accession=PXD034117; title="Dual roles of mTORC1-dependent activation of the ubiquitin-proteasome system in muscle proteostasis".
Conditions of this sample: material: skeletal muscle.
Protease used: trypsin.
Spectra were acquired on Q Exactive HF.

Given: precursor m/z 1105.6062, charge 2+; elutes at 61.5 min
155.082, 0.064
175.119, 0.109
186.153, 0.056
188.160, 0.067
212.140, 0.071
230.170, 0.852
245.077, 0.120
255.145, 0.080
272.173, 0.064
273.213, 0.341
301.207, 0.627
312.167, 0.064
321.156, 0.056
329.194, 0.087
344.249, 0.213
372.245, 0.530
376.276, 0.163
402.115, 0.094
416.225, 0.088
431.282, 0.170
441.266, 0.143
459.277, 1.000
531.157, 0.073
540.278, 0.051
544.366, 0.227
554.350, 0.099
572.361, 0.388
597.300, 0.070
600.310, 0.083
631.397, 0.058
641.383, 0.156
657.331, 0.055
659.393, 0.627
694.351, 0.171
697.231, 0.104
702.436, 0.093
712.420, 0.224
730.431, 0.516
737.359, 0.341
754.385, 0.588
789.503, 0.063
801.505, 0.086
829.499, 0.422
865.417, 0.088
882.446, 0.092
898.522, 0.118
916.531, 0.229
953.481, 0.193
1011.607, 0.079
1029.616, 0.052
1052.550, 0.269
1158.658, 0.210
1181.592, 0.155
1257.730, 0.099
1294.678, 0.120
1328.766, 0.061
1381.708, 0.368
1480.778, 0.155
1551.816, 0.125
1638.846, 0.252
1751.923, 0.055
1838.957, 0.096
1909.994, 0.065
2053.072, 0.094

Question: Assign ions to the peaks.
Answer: b3+ at 459.277, whole tag at 230.170, b1+ at 301.207, b5+ at 659.393, y8+ at 754.385, b2+ at 372.245, b6+ at 730.431, b7+ at 829.499, b4+ at 572.361, y14+ at 1381.708, y8-NH3+ at 737.359, a1+ at 273.213, y11+ at 1052.550, y17+ at 1638.846, b8+ at 916.531, a4+ at 544.366, b6-H2O+ at 712.420, a2+ at 344.249, b10+ at 1158.658, y10+ at 953.481, a3+ at 431.282, b5-H2O+ at 641.383, y12+ at 1181.592, y15+ at 1480.778, b3-H2O+ at 441.266, y16+ at 1551.816, y13+ at 1294.678, b8-H2O+ at 898.522, y1+ at 175.119, b4-H2O+ at 554.350, b11+ at 1257.730, y19+ at 1838.957, a6+ at 702.436, y9+ at 882.446, y9-NH3+ at 865.417, y4+ at 416.225, y3+ at 329.194, a7+ at 801.505, y6+ at 600.310, y2-NH3+ at 255.145, b9-H2O+ at 1011.607, y20+ at 1909.994, internal PG at 155.082, y2+ at 272.173, y3-NH3+ at 312.167, b12+ at 1328.766, a5+ at 631.397, y18+ at 1751.923, y7+ at 657.331, b9+ at 1029.616

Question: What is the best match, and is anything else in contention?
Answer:
#1 [+229.1629]-AASISAVSLEVAQPGPSSGPR (99%)

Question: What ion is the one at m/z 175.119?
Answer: m/z: 175.119 | Ion: y1+ | Description: the last residue (R), charge 1+